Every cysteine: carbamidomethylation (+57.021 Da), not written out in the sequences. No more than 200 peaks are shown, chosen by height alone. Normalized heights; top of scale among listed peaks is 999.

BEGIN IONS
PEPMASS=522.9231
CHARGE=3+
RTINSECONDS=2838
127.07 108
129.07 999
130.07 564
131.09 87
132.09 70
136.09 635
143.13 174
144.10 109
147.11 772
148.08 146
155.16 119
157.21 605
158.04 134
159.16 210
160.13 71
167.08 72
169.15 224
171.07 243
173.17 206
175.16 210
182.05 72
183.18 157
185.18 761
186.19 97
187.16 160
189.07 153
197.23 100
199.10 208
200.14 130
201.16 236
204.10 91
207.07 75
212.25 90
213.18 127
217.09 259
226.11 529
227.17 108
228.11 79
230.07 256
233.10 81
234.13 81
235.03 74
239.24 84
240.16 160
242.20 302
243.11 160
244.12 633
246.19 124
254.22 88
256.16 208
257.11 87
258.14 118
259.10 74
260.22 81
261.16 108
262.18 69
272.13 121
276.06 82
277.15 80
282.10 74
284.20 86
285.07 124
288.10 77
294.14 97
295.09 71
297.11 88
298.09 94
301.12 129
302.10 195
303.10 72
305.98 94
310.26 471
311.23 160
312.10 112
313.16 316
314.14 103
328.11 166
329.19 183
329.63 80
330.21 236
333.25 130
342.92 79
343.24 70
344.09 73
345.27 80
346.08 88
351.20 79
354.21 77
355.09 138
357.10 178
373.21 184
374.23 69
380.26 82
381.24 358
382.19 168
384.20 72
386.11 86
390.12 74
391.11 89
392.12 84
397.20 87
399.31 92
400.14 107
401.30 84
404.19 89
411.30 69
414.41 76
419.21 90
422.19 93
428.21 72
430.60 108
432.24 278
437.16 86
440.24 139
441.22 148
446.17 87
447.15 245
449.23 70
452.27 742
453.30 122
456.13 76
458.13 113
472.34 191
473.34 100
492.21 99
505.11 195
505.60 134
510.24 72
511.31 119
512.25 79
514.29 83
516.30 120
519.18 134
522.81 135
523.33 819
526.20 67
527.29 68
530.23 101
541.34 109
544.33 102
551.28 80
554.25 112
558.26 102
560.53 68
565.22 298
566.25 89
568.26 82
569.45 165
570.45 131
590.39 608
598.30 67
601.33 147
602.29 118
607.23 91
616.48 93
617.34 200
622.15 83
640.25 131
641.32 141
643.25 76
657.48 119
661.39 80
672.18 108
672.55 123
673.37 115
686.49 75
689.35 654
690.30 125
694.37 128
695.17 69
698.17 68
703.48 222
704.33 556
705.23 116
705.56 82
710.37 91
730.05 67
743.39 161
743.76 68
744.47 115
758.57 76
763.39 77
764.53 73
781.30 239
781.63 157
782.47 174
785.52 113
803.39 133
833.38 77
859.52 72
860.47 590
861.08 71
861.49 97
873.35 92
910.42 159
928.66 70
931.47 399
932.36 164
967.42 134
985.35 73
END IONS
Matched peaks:
- y1, 147.11
- y2, 310.26
- y3, 381.24
- y4, 452.27
- y6, 694.37
- y8, 910.42
- b8, 873.35
- y1-H2O, 129.07
- y7-H2O, 763.39
- b4-NH3, 440.24
- b5-H2O, 568.26
- b10++ or a5, 558.26
- immonium Y, 136.09
- y4 13C, 453.30
Possible peptides:
  QAKEEAESEIAAYK (0.99)
Modified residues: none
Molecular formula: C67H107N17O26
Mass error: -6.3 ppm
Matched intensity: 15%
Bond coverage: 6 of 13
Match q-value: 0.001
Protein match: V-type proton ATPase subunit G (AB1Y20_000924, A0AB34K674)
Order taken from the database: Q1-A6, E7-S8, E9-I10

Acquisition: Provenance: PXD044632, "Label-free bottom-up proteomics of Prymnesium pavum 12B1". Sample: Prymnesium parvum. Conditions of this sample: strain: 12B1; material: lyophilized cell pellet; extract: tryptic peptides (urea/SDS lysate). The enzyme used for digestion was trypsin. Mass spectrometer Orbitrap Fusion, fragmentation HCD. Fragment tolerance: 0.5 m/z.